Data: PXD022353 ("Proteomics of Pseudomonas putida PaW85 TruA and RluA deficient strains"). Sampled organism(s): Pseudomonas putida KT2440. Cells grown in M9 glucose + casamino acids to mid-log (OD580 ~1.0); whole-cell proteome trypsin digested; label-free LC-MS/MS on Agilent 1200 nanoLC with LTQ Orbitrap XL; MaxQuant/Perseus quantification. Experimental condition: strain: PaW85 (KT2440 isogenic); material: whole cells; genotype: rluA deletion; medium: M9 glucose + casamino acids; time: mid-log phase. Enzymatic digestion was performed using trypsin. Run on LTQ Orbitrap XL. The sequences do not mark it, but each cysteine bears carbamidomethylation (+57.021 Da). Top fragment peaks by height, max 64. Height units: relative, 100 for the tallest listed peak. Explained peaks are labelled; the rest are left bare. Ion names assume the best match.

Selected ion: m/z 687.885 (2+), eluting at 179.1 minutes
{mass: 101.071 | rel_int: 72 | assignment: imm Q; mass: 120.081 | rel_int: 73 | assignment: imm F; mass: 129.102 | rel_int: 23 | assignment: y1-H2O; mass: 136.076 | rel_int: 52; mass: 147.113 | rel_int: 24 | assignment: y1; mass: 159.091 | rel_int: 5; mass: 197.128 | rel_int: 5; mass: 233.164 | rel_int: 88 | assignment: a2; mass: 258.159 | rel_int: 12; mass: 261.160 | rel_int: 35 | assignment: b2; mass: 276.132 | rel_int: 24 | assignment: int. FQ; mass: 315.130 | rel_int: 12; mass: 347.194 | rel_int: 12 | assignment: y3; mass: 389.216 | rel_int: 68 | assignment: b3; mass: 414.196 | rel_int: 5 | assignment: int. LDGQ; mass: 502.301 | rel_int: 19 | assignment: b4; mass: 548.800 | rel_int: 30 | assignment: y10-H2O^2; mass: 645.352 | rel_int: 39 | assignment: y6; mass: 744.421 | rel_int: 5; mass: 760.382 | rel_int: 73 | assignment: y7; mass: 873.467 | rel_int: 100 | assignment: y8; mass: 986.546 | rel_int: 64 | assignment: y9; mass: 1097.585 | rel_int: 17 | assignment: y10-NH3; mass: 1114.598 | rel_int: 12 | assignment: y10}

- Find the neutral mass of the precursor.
  1373.755 Da, which is the difference m/z − 1.00728 multiplied by 2.

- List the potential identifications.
  LFQLLDGQLAEK (almost certain)

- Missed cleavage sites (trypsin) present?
  The peptide contains none.

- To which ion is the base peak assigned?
  m/z 873.467 = y8; the last 8 residues (LDGQLAEK), charge 1+.

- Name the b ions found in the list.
  b2, b3 and b4.